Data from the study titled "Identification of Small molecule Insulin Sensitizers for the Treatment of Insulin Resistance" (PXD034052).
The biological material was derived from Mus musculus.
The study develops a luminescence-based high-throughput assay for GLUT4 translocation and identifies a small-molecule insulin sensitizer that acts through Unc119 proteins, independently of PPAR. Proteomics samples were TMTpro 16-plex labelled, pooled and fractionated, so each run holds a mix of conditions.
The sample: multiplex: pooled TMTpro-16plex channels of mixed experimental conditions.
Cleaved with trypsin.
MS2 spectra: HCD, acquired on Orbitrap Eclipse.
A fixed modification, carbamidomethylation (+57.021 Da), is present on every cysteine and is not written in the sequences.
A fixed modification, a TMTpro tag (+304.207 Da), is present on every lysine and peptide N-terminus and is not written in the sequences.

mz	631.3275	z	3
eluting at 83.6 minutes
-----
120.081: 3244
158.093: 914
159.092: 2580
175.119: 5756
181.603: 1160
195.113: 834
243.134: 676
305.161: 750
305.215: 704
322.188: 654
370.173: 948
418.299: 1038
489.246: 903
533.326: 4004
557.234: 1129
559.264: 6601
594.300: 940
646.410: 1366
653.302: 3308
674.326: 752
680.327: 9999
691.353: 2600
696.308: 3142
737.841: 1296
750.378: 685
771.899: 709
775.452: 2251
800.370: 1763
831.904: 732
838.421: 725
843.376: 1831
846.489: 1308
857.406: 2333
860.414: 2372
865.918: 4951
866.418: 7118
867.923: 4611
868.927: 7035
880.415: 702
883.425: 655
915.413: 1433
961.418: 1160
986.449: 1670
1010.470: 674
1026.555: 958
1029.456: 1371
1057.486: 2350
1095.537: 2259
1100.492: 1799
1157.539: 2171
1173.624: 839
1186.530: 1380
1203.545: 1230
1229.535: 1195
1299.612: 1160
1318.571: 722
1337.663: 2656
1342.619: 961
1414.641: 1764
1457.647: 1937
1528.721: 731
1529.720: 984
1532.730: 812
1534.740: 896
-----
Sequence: unidentified